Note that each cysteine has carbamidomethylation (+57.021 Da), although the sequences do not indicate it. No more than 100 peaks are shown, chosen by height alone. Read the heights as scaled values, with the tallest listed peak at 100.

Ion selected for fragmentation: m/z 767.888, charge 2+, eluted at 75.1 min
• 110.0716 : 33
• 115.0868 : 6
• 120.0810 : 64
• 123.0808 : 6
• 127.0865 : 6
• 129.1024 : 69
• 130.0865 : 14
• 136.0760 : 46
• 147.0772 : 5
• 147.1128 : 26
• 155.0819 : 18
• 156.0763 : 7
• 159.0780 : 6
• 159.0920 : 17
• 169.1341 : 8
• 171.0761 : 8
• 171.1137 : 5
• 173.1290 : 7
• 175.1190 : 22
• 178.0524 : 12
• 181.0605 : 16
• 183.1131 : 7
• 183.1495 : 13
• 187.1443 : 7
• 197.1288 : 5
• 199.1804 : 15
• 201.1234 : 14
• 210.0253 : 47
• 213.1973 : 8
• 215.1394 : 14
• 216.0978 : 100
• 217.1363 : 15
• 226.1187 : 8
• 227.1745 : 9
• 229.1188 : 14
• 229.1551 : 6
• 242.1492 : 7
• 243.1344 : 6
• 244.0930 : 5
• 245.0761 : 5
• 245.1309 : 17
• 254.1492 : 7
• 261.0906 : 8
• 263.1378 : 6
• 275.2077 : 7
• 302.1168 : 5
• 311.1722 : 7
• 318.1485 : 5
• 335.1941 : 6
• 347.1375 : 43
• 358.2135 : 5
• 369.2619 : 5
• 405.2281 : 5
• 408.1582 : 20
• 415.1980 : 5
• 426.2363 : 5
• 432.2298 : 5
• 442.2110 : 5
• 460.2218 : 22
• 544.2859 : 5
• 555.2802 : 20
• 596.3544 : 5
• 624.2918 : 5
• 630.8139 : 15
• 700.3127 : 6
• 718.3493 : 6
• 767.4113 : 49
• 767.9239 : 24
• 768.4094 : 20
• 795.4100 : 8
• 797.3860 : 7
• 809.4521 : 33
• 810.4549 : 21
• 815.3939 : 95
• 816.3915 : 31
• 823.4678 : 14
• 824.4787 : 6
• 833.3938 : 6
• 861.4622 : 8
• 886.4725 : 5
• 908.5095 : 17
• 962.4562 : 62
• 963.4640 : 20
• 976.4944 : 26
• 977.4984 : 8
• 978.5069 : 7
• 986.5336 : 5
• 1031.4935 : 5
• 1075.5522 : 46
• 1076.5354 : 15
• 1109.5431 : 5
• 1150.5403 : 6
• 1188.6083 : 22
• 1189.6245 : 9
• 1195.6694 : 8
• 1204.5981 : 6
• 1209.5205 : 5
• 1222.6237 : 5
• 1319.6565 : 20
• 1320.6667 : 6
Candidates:
1. SQMLLFPYGYTSK: 0.99
PTMs: none
Elemental formula: C72H107N15O20S
Share of listed intensity explained: 50%
Bond coverage: 9 of 12
Source protein: Mast cell carboxypeptidase A (CPA3, P15088)
Location: 307-319
Organism: Homo sapiens
Measured neutral mass: 1533.761 Da
Residues whose order the peaks leave open: S1-Q2, G9-Y10, T11-S12
Annotation:
120.0810  imm. F
129.1024  y1-H2O
130.0865  y1-NH3
136.0760  imm. Y
147.1128  y1
199.1804  int. LL-CO
216.0978  b2
217.1363  int. ML-CO
227.1745  int. LL
245.1309  int. ML
335.1941  y3
347.1375  b3
358.2135  int. MLL
432.2298  a4
442.2110  b4-H2O
460.2218  b4
555.2802  y5
718.3493  y6
797.3860  y7-H2O
815.3939  y7
816.3915  y7 iso1
962.4562  y8
963.4640  y8 iso1
1075.5522  y9
1188.6083  y10
1319.6565  y11
1320.6667  y11 iso1

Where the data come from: The sample derives from Homo sapiens. The data were collected using HCD fragmentation.